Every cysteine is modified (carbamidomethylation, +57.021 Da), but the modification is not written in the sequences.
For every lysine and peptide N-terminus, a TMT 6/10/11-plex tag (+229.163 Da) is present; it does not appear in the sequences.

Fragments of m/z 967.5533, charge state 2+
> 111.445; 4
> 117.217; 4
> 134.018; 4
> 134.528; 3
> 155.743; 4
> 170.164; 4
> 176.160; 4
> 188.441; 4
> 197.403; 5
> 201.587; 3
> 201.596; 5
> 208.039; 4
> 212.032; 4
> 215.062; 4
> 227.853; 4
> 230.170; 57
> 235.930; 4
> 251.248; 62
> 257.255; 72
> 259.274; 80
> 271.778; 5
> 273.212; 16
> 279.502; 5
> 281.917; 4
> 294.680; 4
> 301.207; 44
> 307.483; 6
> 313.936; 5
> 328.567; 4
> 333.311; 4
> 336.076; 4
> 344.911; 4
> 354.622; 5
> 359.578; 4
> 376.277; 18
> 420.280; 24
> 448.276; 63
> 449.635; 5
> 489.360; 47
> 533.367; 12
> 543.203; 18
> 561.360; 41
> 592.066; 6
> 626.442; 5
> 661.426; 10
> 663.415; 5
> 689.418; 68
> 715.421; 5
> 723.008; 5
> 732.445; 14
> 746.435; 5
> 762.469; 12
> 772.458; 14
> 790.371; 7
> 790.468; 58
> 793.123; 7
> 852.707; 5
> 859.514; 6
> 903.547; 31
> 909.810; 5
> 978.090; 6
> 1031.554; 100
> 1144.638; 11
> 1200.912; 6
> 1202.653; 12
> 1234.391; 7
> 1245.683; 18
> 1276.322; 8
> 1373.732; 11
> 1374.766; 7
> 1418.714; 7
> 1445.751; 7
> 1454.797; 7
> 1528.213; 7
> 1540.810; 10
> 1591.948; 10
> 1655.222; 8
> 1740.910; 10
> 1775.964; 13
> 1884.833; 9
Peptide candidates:
1) AFIQTLPSDQDIK	very strong, 99%
Share of listed intensity explained: 59%
Bonds covered: 9 of 12
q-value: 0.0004
Fragment annotation:
y1 376.277
y2 489.360
y4 732.445
y7 1031.554
y8 1144.638
y9 1245.683
y10 1373.732
b1 301.207
b2 448.276
b3 561.360
b4 689.418
b5 790.468
b6 903.547
b9 1202.653
b11 1445.751
y4-NH3 715.421
b5-H2O 772.458
b12-H2O 1540.810
a1 273.212
a2 420.280
a3 533.367
a4 661.426
a5 762.469
PSDQD internal 543.203
tag ion 230.170

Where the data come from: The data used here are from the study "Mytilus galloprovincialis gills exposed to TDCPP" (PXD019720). The sample material stems from Mytilus galloprovincialis. The sample: run type: fraction series; material: gills; mixed conditions: control, solvent control (acetone) and TDCPP 10 µg/L at 7 and 28 days; extract: high pH reversed-phase peptide fraction; fraction: fraction 5. The protein sample was treated with trypsin for digestion. The instrument in this experiment was LTQ Orbitrap Elite.